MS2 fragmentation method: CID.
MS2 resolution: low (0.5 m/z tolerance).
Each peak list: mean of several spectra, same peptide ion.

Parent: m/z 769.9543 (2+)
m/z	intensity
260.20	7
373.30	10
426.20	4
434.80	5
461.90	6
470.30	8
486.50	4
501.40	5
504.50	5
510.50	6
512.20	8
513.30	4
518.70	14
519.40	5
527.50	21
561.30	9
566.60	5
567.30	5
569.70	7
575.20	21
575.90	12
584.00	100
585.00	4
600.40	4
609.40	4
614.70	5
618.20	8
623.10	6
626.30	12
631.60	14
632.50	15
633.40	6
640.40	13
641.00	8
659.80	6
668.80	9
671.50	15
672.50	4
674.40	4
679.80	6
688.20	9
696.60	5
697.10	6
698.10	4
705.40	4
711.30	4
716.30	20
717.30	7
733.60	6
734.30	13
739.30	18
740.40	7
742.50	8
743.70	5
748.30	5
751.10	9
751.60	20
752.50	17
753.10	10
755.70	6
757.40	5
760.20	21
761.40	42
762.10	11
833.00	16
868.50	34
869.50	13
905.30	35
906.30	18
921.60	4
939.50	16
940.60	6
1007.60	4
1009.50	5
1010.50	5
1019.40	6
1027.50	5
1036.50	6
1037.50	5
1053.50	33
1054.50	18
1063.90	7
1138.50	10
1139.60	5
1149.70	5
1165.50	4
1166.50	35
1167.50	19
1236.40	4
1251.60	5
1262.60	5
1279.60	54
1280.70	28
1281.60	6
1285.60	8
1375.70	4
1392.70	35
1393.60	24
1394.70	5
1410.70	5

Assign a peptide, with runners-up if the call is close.
RNQLNLEANILLK (near certain, 99%)

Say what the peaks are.
260.20: y2+, 373.30: y3+, 486.50: y4+, 512.20: b4+, 527.50: b9++, 584.00: b10++, 600.40: y5+, 626.30: b5+, 640.40: b11++, 671.50: y6+, 672.50: y6+ iso1, 739.30: b6+, 740.40: b6+ iso1, 868.50: b7+, 869.50: b7+ iso1, 939.50: b8+, 940.60: b8+ iso1, 1009.50: y9-H2O+, 1010.50: y9-NH3+, 1027.50: y9+, 1036.50: b9-NH3+, 1037.50: b9-NH3+ iso1, 1053.50: b9+, 1054.50: b9+ iso1, 1166.50: b10+, 1167.50: b10+ iso1, 1262.60: b11-NH3+, 1279.60: b11+, 1280.70: b11+ iso1, 1375.70: b12-NH3+, 1392.70: b12+, 1393.60: b12+ iso1

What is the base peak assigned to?
m/z 584.00: b10++, the first 10 residues (RNQLNLEANI), charge 2+.